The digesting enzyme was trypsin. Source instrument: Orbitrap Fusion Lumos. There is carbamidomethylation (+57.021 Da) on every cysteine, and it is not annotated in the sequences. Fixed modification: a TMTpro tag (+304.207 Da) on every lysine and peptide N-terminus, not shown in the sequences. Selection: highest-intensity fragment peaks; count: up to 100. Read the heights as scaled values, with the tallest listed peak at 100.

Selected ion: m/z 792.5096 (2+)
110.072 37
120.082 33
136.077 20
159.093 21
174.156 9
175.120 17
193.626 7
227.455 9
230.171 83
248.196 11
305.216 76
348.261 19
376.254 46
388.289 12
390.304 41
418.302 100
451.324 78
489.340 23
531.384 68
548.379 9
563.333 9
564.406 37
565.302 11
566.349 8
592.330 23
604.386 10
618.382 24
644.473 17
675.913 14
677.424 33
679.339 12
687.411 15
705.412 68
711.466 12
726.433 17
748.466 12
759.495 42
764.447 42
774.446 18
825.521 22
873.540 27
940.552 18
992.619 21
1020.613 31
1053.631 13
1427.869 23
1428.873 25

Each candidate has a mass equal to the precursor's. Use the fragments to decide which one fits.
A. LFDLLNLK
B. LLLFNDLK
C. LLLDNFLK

LLLDNFLK, labeled C. b and y ions matched to peaks: 4 for A, 8 for B and 12 for C.

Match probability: 99%
What each peak is: y1 +K 451.324, y2 +L 564.406, y3 +F 711.466, y4 +N 825.521, y5 +D 940.552, y6 +L 1053.631, b1 +L 418.302, b2 +L 531.384, b3 +L 644.473, b4 +D 759.495, b5 +N 873.540, b6 +F 1020.613, a1 390.304, a6 992.619, imm F 120.082, tag ion 305.216